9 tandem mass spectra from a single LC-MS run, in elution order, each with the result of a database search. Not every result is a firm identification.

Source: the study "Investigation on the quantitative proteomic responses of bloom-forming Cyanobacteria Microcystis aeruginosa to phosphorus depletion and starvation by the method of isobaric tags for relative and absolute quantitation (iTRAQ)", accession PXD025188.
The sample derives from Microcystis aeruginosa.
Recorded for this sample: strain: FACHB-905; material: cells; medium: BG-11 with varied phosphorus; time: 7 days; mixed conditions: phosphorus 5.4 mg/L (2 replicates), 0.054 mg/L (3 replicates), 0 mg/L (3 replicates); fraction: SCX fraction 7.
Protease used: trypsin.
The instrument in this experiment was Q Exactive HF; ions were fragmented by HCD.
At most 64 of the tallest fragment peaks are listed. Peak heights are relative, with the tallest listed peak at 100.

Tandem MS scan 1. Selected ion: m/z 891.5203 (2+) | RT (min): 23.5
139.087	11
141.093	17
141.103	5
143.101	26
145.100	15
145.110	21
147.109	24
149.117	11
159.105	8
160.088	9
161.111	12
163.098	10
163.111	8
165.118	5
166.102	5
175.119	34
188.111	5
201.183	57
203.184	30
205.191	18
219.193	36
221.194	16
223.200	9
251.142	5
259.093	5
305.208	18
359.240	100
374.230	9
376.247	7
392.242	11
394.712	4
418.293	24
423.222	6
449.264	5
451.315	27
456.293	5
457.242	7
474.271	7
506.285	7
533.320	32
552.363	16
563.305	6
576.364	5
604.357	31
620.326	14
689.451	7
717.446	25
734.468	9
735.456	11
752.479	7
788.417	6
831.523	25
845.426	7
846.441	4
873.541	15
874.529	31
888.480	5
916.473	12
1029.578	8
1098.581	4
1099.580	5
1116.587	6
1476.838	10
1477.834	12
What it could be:
1. [+304.2054]-SGGGGPAGALSITK[+304.2054] isolated at M+1 [0.99]
Mods: an iTRAQ 8-plex tag on the N-terminus and an iTRAQ 8-plex tag on K14; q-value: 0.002; Protein match: ATP-dependent zinc metalloprotease FtsH (ftsH, B0JL29); Location: 139-152
What each peak is:
139.087	11	unknown
141.093	17	unknown
141.103	5	unknown
143.101	26	unknown
145.100	15	unknown
145.110	21	unknown
147.109	24	unknown
149.117	11	unknown
159.105	8	unknown
160.088	9	unknown
161.111	12	unknown
163.098	10	unknown
163.111	8	unknown
165.118	5	unknown
166.102	5	unknown
175.119	34	unknown
188.111	5	unknown
201.183	57	unknown
203.184	30	unknown
205.191	18	unknown
219.193	36	unknown
221.194	16	unknown
223.200	9	unknown
251.142	5	unknown
259.093	5	unknown
305.208	18	whole tag
359.240	100	unknown
374.230	9	unknown
376.247	7	unknown
392.242	11	b1
394.712	4	unknown
418.293	24	unknown
423.222	6	unknown
449.264	5	b2
451.315	27	y1
456.293	5	unknown
457.242	7	unknown
474.271	7	unknown
506.285	7	b3
533.320	32	unknown
552.363	16	y2
563.305	6	b4
576.364	5	unknown
604.357	31	unknown
620.326	14	b5
689.451	7	unknown
717.446	25	unknown
734.468	9	y4-H2O
735.456	11	y4-NH3
752.479	7	y4
788.417	6	b7
831.523	25	unknown
845.426	7	unknown
846.441	4	unknown
873.541	15	unknown
874.529	31	unknown
888.480	5	a9
916.473	12	b9
1029.578	8	unknown
1098.581	4	b11-H2O
1099.580	5	b11-H2O 13C
1116.587	6	b11
1476.838	10	unknown
1477.834	12	unknown

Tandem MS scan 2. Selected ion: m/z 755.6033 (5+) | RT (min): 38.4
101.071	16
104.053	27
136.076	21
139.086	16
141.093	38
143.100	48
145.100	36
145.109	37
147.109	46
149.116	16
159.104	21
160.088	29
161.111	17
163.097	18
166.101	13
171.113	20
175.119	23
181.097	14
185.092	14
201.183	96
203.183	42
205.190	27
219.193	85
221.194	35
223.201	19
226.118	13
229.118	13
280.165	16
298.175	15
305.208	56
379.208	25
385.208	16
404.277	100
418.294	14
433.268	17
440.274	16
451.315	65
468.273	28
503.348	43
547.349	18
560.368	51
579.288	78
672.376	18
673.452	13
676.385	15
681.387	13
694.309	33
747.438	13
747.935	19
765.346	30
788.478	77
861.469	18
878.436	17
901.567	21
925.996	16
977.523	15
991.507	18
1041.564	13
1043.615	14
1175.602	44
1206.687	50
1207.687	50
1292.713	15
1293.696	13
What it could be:
1. [+304.2054]-VVGIDLGTTNSC[+57.0215]VAVMEGGK[+304.2054]PTVIAN[+0.9840]AEGFR isolated at M+2 [0.90]
Mods: an iTRAQ 8-plex tag on the N-terminus, carbamidomethylation on C12, an iTRAQ 8-plex tag on K20 and deamidation on N26; Protein match: Chaperone protein DnaK (dnaK, B0JTZ6); Location: 4-34
What each peak is:
101.071	16	unknown
104.053	27	immonium M
136.076	21	unknown
139.086	16	unknown
141.093	38	unknown
143.100	48	unknown
145.100	36	unknown
145.109	37	unknown
147.109	46	unknown
149.116	16	unknown
159.104	21	unknown
160.088	29	unknown
161.111	17	unknown
163.097	18	unknown
166.101	13	unknown
171.113	20	unknown
175.119	23	y1
181.097	14	unknown
185.092	14	unknown
201.183	96	unknown
203.183	42	unknown
205.190	27	unknown
219.193	85	unknown
221.194	35	unknown
223.201	19	unknown
226.118	13	unknown
229.118	13	unknown
280.165	16	internal PTV-H2O
298.175	15	internal PTV
305.208	56	unknown
379.208	25	y3
385.208	16	internal VGID
404.277	100	b1
418.294	14	unknown
433.268	17	unknown
440.274	16	unknown
451.315	65	unknown
468.273	28	unknown
503.348	43	b2
547.349	18	internal GGK[+304.2054]
560.368	51	b3
579.288	78	y5
672.376	18	unknown
673.452	13	b4
676.385	15	unknown
681.387	13	unknown
694.309	33	y6
747.438	13	unknown
747.935	19	unknown
765.346	30	y7
788.478	77	b5
861.469	18	y14++
878.436	17	y8
901.567	21	b6
925.996	16	y15++
977.523	15	unknown
991.507	18	y16++
1041.564	13	unknown
1043.615	14	unknown
1175.602	44	y11
1206.687	50	unknown
1207.687	50	unknown
1292.713	15	unknown
1293.696	13	unknown

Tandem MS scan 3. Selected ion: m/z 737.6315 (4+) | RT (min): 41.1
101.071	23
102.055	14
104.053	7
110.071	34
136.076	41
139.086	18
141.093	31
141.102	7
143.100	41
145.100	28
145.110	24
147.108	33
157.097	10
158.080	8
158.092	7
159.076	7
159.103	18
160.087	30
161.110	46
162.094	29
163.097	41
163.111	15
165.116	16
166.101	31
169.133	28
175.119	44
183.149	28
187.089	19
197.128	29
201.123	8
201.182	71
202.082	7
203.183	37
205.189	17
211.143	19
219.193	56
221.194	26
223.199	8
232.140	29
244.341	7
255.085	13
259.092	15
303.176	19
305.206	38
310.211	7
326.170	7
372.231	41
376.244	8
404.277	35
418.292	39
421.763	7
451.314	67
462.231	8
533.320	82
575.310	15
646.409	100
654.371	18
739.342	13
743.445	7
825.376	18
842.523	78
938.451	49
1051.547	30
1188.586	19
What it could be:
1. [+304.2054]-VEIPVIASGGAGNC[+57.0215]QHIYEALTEGR isolated at M+2 [0.80]
2. [+304.2054]-VEIPVIASGGAGNC[+57.0215]Q[+0.9840]HIYEALTEGR isolated at M+1 [0.05]
The 1 Da shift has two readings: isotope or deamidation.
Protein match: Imidazole glycerol phosphate synthase subunit HisF (hisF, B0JY78); Location: 198-222
What each peak is, assuming the first:
101.071	23	immonium Q
102.055	14	immonium E
104.053	7	unknown
110.071	34	immonium H
136.076	41	immonium Y
139.086	18	unknown
141.093	31	unknown
141.102	7	unknown
143.100	41	unknown
145.100	28	unknown
145.110	24	unknown
147.108	33	unknown
157.097	10	unknown
158.080	8	unknown
158.092	7	y1-NH3
159.076	7	unknown
159.103	18	unknown
160.087	30	unknown
161.110	46	unknown
162.094	29	unknown
163.097	41	unknown
163.111	15	unknown
165.116	16	unknown
166.101	31	unknown
169.133	28	unknown
175.119	44	y1
183.149	28	unknown
187.089	19	unknown
197.128	29	unknown
201.123	8	unknown
201.182	71	unknown
202.082	7	internal SGG
203.183	37	unknown
205.189	17	unknown
211.143	19	unknown
219.193	56	unknown
221.194	26	unknown
223.199	8	unknown
232.140	29	y2
244.341	7	unknown
255.085	13	unknown
259.092	15	unknown
303.176	19	unknown
305.206	38	unknown
310.211	7	internal IPV
326.170	7	unknown
372.231	41	unknown
376.244	8	unknown
404.277	35	b1
418.292	39	unknown
421.763	7	unknown
451.314	67	unknown
462.231	8	y4
533.320	82	b2
575.310	15	y5
646.409	100	b3
654.371	18	unknown
739.342	13	unknown
743.445	7	b4
825.376	18	unknown
842.523	78	b5
938.451	49	y8
1051.547	30	y9
1188.586	19	y10

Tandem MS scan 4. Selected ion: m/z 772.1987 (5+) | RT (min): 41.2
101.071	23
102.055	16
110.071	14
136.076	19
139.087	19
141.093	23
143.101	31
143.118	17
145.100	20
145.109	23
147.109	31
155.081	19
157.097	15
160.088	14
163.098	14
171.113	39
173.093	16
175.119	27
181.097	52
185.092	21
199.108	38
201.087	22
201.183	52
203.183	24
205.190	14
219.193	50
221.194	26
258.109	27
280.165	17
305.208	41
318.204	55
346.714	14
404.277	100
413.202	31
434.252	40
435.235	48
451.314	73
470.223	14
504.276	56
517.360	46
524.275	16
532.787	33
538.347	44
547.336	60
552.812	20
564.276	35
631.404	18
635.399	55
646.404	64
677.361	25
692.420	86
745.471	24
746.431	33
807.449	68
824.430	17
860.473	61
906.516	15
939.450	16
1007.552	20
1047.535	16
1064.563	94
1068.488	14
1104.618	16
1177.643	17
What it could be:
1. [+304.2054]-VINDNFGLAEGLM[+15.9949]TTVHSMTATQPTVDGPSK[+304.2054] isolated at M+1 [0.50]
2. [+304.2054]-VINDNFGLAEGLMTTVHSM[+15.9949]TATQPTVDGPSK[+304.2054] isolated at M+1 [0.45]
The doubt is over which residue is modified.
Protein match: Glyceraldehyde-3-phosphate dehydrogenase (MAE_34890, B0JMM6); Location: 166-196
What each peak is, assuming the first:
101.071	23	immonium Q
102.055	16	immonium E
110.071	14	immonium H
136.076	19	unknown
139.087	19	unknown
141.093	23	unknown
143.101	31	unknown
143.118	17	internal GL-CO
145.100	20	unknown
145.109	23	unknown
147.109	31	unknown
155.081	19	internal GP
157.097	15	internal PS-CO
160.088	14	unknown
163.098	14	unknown
171.113	39	internal GL
173.093	16	internal TA
175.119	27	unknown
181.097	52	internal PT-H2O
185.092	21	internal PS
199.108	38	internal PT
201.087	22	internal AE
201.183	52	unknown
203.183	24	unknown
205.190	14	unknown
219.193	50	unknown
221.194	26	unknown
258.109	27	internal AEG
280.165	17	unknown
305.208	41	whole tag
318.204	55	y3++
346.714	14	y4++
404.277	100	b1
413.202	31	internal PTVD
434.252	40	unknown
435.235	48	unknown
451.314	73	y1
470.223	14	internal PTVDG
504.276	56	unknown
517.360	46	b2
524.275	16	unknown
532.787	33	unknown
538.347	44	y2
547.336	60	unknown
552.812	20	y8++
564.276	35	unknown
631.404	18	b3
635.399	55	y3
646.404	64	unknown
677.361	25	unknown
692.420	86	y4
745.471	24	unknown
746.431	33	b4
807.449	68	y5
824.430	17	unknown
860.473	61	b5
906.516	15	y6
939.450	16	unknown
1007.552	20	unknown
1047.535	16	b7-NH3
1064.563	94	b7
1068.488	14	unknown
1104.618	16	y8
1177.643	17	b8

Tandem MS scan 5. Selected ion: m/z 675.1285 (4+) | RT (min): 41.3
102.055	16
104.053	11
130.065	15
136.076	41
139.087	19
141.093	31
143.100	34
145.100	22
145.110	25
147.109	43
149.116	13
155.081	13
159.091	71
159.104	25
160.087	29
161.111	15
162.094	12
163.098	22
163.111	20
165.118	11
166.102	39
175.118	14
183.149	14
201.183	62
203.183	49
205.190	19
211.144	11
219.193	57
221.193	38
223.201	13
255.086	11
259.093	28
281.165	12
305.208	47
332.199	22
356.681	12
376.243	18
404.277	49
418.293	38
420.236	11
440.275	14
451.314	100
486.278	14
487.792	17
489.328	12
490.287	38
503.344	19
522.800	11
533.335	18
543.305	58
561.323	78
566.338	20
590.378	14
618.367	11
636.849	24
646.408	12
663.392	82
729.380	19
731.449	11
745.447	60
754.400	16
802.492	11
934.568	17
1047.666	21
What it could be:
1. [+304.2054]-ANAIAPGFINTEMTLAIPDK[+304.2054] isolated at M+2 [0.85]
2. [+304.2054]-ANAIAPGFIN[+0.9840]TEMTLAIPDK[+304.2054] isolated at M+1 [0.05]
The 1 Da shift has two readings: isotope or deamidation.
Mods: an iTRAQ 8-plex tag on the N-terminus and an iTRAQ 8-plex tag on K20; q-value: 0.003; Protein match: PHA-specific acetoacetyl-CoA reductase (phaB, B0JWU0); Location: 170-189
What each peak is, assuming the first:
102.055	16	immonium E
104.053	11	immonium M
130.065	15	unknown
136.076	41	unknown
139.087	19	unknown
141.093	31	unknown
143.100	34	unknown
145.100	22	unknown
145.110	25	unknown
147.109	43	unknown
149.116	13	unknown
155.081	13	unknown
159.091	71	unknown
159.104	25	unknown
160.087	29	unknown
161.111	15	unknown
162.094	12	unknown
163.098	22	unknown
163.111	20	unknown
165.118	11	unknown
166.102	39	unknown
175.118	14	unknown
183.149	14	unknown
201.183	62	unknown
203.183	49	unknown
205.190	19	unknown
211.144	11	unknown
219.193	57	unknown
221.193	38	unknown
223.201	13	unknown
255.086	11	unknown
259.093	28	unknown
281.165	12	unknown
305.208	47	whole tag
332.199	22	y3++
356.681	12	unknown
376.243	18	b1
404.277	49	unknown
418.293	38	unknown
420.236	11	unknown
440.275	14	unknown
451.314	100	y1
486.278	14	unknown
487.792	17	unknown
489.328	12	unknown
490.287	38	b2
503.344	19	unknown
522.800	11	unknown
533.335	18	unknown
543.305	58	unknown
561.323	78	b3
566.338	20	y2
590.378	14	unknown
618.367	11	unknown
636.849	24	unknown
646.408	12	unknown
663.392	82	y3
729.380	19	unknown
731.449	11	unknown
745.447	60	b5
754.400	16	unknown
802.492	11	unknown
934.568	17	unknown
1047.666	21	unknown

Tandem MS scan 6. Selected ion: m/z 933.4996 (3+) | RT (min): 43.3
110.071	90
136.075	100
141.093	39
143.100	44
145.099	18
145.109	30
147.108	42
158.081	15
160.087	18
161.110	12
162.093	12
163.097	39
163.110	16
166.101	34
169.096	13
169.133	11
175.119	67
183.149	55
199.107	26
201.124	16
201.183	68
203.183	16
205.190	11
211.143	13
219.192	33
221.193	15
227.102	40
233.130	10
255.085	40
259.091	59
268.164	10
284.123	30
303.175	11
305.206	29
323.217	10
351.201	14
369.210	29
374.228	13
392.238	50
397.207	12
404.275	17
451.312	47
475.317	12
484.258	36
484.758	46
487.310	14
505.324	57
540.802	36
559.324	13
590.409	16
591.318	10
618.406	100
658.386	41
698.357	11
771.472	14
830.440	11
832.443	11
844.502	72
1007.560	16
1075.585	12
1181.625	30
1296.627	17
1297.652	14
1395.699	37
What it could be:
1. [+304.2054]-SILPEYPADIVDGSEHIVALAER [0.99]
Mods: an iTRAQ 8-plex tag on the N-terminus; Protein match: DNA-binding ferritin-like protein (MAE_62840, B0JLA7); Location: 102-124
What each peak is:
110.071	90	immonium H
136.075	100	immonium Y
141.093	39	unknown
143.100	44	unknown
145.099	18	unknown
145.109	30	unknown
147.108	42	unknown
158.081	15	unknown
160.087	18	unknown
161.110	12	unknown
162.093	12	unknown
163.097	39	unknown
163.110	16	unknown
166.101	34	unknown
169.096	13	unknown
169.133	11	unknown
175.119	67	y1
183.149	55	unknown
199.107	26	unknown
201.124	16	unknown
201.183	68	unknown
203.183	16	unknown
205.190	11	unknown
211.143	13	unknown
219.192	33	unknown
221.193	15	unknown
227.102	40	unknown
233.130	10	unknown
255.085	40	unknown
259.091	59	unknown
268.164	10	unknown
284.123	30	internal PAD
303.175	11	unknown
305.206	29	unknown
323.217	10	unknown
351.201	14	unknown
369.210	29	unknown
374.228	13	unknown
392.238	50	b1
397.207	12	internal PADI
404.275	17	unknown
451.312	47	unknown
475.317	12	unknown
484.258	36	unknown
484.758	46	unknown
487.310	14	b2-H2O
505.324	57	b2
540.802	36	unknown
559.324	13	y5
590.409	16	a3
591.318	10	y11++
618.406	100	b3
658.386	41	y6
698.357	11	y13++
771.472	14	y7
830.440	11	unknown
832.443	11	unknown
844.502	72	b5
1007.560	16	b6
1075.585	12	unknown
1181.625	30	y11
1296.627	17	y12
1297.652	14	unknown
1395.699	37	y13

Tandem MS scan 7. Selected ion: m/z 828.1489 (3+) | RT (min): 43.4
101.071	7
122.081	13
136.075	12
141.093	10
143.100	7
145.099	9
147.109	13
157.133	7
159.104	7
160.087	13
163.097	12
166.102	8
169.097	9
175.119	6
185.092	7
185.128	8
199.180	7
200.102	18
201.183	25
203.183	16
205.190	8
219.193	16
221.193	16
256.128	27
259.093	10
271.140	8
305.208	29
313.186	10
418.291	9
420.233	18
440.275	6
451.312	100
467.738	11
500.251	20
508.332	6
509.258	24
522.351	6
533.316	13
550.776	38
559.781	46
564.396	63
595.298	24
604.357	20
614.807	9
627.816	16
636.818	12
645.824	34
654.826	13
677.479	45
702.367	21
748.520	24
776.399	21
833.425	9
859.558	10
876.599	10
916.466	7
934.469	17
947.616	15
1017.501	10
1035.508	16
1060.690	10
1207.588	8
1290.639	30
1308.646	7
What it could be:
1. [+304.2054]-DLAGDGTTTATIIAQALIK[+304.2054] isolated at M+1 [0.99]
Mods: an iTRAQ 8-plex tag on the N-terminus and an iTRAQ 8-plex tag on K19; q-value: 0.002; Protein match: Chaperonin GroEL (groEL2, B0JMZ9); Location: 82-100
What each peak is:
101.071	7	immonium Q
122.081	13	unknown
136.075	12	unknown
141.093	10	unknown
143.100	7	unknown
145.099	9	unknown
147.109	13	unknown
157.133	7	internal LA-CO
159.104	7	unknown
160.087	13	unknown
163.097	12	unknown
166.102	8	unknown
169.097	9	unknown
175.119	6	unknown
185.092	7	unknown
185.128	8	internal LA
199.180	7	unknown
200.102	18	internal AQ
201.183	25	unknown
203.183	16	unknown
205.190	8	unknown
219.193	16	unknown
221.193	16	unknown
256.128	27	unknown
259.093	10	unknown
271.140	8	internal AQA
305.208	29	whole tag
313.186	10	internal IAQ
418.291	9	unknown
420.233	18	b1
440.275	6	unknown
451.312	100	y1
467.738	11	unknown
500.251	20	unknown
508.332	6	unknown
509.258	24	unknown
522.351	6	unknown
533.316	13	b2
550.776	38	unknown
559.781	46	unknown
564.396	63	y2
595.298	24	unknown
604.357	20	b3
614.807	9	unknown
627.816	16	unknown
636.818	12	unknown
645.824	34	unknown
654.826	13	unknown
677.479	45	y3
702.367	21	unknown
748.520	24	y4
776.399	21	b5
833.425	9	b6
859.558	10	y5-NH3
876.599	10	unknown
916.466	7	b7-H2O
934.469	17	b7
947.616	15	y6
1017.501	10	b8-H2O
1035.508	16	b8
1060.690	10	y7
1207.588	8	b10
1290.639	30	b11-H2O
1308.646	7	b11

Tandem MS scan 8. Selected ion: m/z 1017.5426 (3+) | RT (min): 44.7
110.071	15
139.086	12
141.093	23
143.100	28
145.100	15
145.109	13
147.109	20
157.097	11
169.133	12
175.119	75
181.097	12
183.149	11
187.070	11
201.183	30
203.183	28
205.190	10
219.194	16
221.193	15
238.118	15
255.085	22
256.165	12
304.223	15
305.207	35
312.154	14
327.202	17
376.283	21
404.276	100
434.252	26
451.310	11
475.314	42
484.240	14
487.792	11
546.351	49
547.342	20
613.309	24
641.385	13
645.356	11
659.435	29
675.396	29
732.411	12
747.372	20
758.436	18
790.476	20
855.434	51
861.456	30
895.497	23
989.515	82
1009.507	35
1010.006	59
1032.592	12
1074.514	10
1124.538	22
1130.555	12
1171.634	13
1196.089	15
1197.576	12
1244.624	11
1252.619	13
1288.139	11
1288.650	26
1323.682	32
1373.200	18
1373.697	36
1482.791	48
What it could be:
1. [+304.2054]-VAAIMLEPLQGEGGVRPGDIEYFQR isolated at M+1 [0.90]
Mods: an iTRAQ 8-plex tag on the N-terminus; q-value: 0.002; Protein match: Acetylornithine aminotransferase (argD, B0JV60); Location: 210-234
What each peak is:
110.071	15	unknown
139.086	12	unknown
141.093	23	unknown
143.100	28	unknown
145.100	15	unknown
145.109	13	unknown
147.109	20	unknown
157.097	11	unknown
169.133	12	unknown
175.119	75	y1
181.097	12	unknown
183.149	11	unknown
187.070	11	unknown
201.183	30	unknown
203.183	28	unknown
205.190	10	unknown
219.194	16	unknown
221.193	15	unknown
238.118	15	unknown
255.085	22	unknown
256.165	12	internal AAI
304.223	15	unknown
305.207	35	unknown
312.154	14	unknown
327.202	17	unknown
376.283	21	a1
404.276	100	b1
434.252	26	unknown
451.310	11	unknown
475.314	42	b2
484.240	14	unknown
487.792	11	unknown
546.351	49	b3
547.342	20	unknown
613.309	24	y4
641.385	13	unknown
645.356	11	unknown
659.435	29	b4
675.396	29	unknown
732.411	12	unknown
747.372	20	y13++
758.436	18	unknown
790.476	20	b5
855.434	51	y6
861.456	30	unknown
895.497	23	unknown
989.515	82	unknown
1009.507	35	y18++
1010.006	59	y18++ 13C
1032.592	12	b7
1074.514	10	unknown
1124.538	22	y9
1130.555	12	y20++
1171.634	13	unknown
1196.089	15	y21++
1197.576	12	unknown
1244.624	11	unknown
1252.619	13	y22++
1288.139	11	y23++
1288.650	26	y23++ 13C
1323.682	32	y24++
1373.200	18	unknown
1373.697	36	unknown
1482.791	48	unknown

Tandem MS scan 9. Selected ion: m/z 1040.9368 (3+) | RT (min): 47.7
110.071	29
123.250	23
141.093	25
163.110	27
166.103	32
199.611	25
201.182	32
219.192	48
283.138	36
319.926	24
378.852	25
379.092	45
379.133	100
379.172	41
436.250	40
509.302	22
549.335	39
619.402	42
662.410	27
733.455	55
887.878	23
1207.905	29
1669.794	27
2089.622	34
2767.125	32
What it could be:
1. [+304.2054]-MLLAPANLLILDEPTNHLDIPAK[+304.2054] [0.60]
What each peak is:
110.071	29	immonium H
123.250	23	unknown
141.093	25	unknown
163.110	27	unknown
166.103	32	unknown
199.611	25	unknown
201.182	32	unknown
219.192	48	unknown
283.138	36	internal PAN
319.926	24	unknown
378.852	25	unknown
379.092	45	unknown
379.133	100	unknown
379.172	41	unknown
436.250	40	b1
509.302	22	internal PANLL
549.335	39	b2
619.402	42	y3
662.410	27	b3
733.455	55	b4
887.878	23	unknown
1207.905	29	unknown
1669.794	27	unknown
2089.622	34	unknown
2767.125	32	unknown